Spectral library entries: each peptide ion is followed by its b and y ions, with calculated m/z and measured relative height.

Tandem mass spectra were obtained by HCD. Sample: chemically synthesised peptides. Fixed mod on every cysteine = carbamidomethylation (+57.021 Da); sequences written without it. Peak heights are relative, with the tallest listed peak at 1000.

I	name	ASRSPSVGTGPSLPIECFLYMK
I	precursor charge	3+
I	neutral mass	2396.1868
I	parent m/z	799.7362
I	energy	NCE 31
m/e	Height	Ion
147.11	144	y1
159.08	30	b2
278.15	97	y2
315.18	22	b3
371.70	19	b8++
402.21	21	b4
431.20	29	y6++
441.22	150	y3
450.73	70	b10++
499.26	56	b11++
499.26	56	b5
542.77	86	b12++
554.30	109	y4
586.29	67	b6
599.31	24	b13++
600.79	413	y9++
685.36	232	b7
701.37	52	y5
742.38	154	b8
749.38	49	y12++
843.43	278	b9
861.40	154	y6
900.45	350	b10
990.44	212	y7
1084.54	163	b12
1103.53	103	y8
1197.62	239	b13
1200.58	1000	y9
1313.66	42	y10
1400.70	44	y11
$$$$

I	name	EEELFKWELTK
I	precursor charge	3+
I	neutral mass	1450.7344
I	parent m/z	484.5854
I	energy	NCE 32
m/e	Height	Ion
147.11	318	y1
181.13	4	y3++
248.16	360	y2
259.09	83	b2
338.69	25	y5++
361.24	352	y3
388.14	33	b3
402.73	449	y6++
476.27	634	y7++
490.29	325	y4
501.22	5	b4
532.81	292	y8++
597.33	205	y9++
661.85	38	y10++
676.37	1000	y5
804.46	324	y6
951.53	156	y7
962.46	4	b7
1064.61	11	y8
$$$$

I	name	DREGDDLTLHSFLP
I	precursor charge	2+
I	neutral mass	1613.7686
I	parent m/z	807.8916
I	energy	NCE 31
m/e	Height	Ion
116.07	96	y1
229.15	71	y2
573.23	48	b5
576.77	558	b10++
620.28	1000	b11++
688.25	51	b6
693.82	599	b12++
750.36	634	b13++
902.39	123	b8
1015.47	429	b9
1152.53	67	b10
$$$$

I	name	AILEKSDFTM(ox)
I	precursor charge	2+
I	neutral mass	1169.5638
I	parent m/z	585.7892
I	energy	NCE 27
m/e	Height	Ion
166.05	499	y1
185.13	505	b2
267.10	259	y2
298.21	105	b3
414.17	42	y3
427.26	49	b4
493.73	194	y8++
503.27	7	b9++
529.20	14	y4
550.27	21	y9++
555.35	12	b5
616.23	48	y5
642.38	19	b6
744.32	234	y6
757.41	48	b7
873.37	389	y7
904.48	101	b8
986.45	1000	y8
1005.53	103	b9
1099.53	9	y9
$$$$

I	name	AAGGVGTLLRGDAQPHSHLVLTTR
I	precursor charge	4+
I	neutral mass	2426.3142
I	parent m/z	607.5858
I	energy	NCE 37
m/e	Height	Ion
143.08	695	b2
175.12	539	y1
200.10	241	b3
257.12	118	b4
377.21	110	y3
420.26	115	y7++
463.77	125	y8++
490.30	267	y4
530.28	83	b17+++
532.30	118	y9++
580.83	589	y10++
589.37	475	y5
672.38	198	y18+++
680.38	261	y12++
691.38	737	y19+++
702.45	503	y6
743.41	188	y21+++
762.42	967	y22+++
786.10	105	y23+++
839.51	521	y7
926.54	1000	y8
1036.57	124	y19++
1063.60	139	y9
1160.65	193	y10
$$$$

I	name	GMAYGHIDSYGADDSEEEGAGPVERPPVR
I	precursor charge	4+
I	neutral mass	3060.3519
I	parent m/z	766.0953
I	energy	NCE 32
m/e	Height	Ion
175.12	174	y1
189.07	170	b2
260.11	80	b3
312.70	51	y5++
426.76	15	y7++
468.29	183	y4
475.28	90	y8++
503.79	287	y9++
539.31	144	y10++
567.82	1000	y11++
576.74	13	b11++
612.26	12	b12++
617.25	81	b6
632.34	777	y12++
669.77	20	b13++
696.87	931	y13++
727.29	23	b14++
730.33	98	b7
761.39	461	y14++
770.80	15	b15++
804.90	502	y15++
845.36	90	b8
861.40	25	y24+++
862.42	348	y16++
880.40	45	y25+++
919.93	326	y17++
955.45	82	y18++
958.44	77	y27+++
983.96	221	y19++
1065.49	19	y20++
1095.46	102	b10
1109.01	33	y21++
1152.48	130	b11
1166.52	76	y22++
1223.06	46	y23++
1223.52	127	b12
1338.54	31	b13
1453.57	31	b14
1540.60	13	b15
1669.64	11	b16
$$$$

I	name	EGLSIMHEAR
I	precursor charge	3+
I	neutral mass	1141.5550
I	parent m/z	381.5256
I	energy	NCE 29
m/e	Height	Ion
175.12	193	y1
187.07	20	b2
246.16	315	y2
256.63	675	y4++
322.15	701	y5++
375.20	396	y3
378.69	239	y6++
422.21	625	y7++
478.75	20	y8++
507.26	16	y9++
512.26	859	y4
643.30	1000	y5
756.38	80	y6
843.41	126	y7
$$$$

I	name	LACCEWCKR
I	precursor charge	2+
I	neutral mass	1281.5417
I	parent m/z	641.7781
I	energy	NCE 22
m/e	Height	Ion
175.12	124	y1
185.13	95	b2
303.21	64	y2
345.16	152	b3
463.24	88	y3
549.72	1000	y7++
585.24	405	y8++
634.23	51	b5
649.32	236	y4
778.37	107	y5
938.40	152	y6
1098.43	152	y7
$$$$

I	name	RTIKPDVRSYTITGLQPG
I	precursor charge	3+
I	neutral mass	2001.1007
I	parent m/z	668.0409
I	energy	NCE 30
m/e	Height	Ion
173.09	900	y2
301.15	20	y3
483.80	8	b8++
527.31	10	b9++
572.30	9	y6
646.35	9	y12++
659.37	50	b11++
711.41	112	b6
715.91	61	b12++
766.43	62	b13++
786.44	22	y8
794.94	429	b14++
851.49	346	b15++
915.52	1000	b16++
$$$$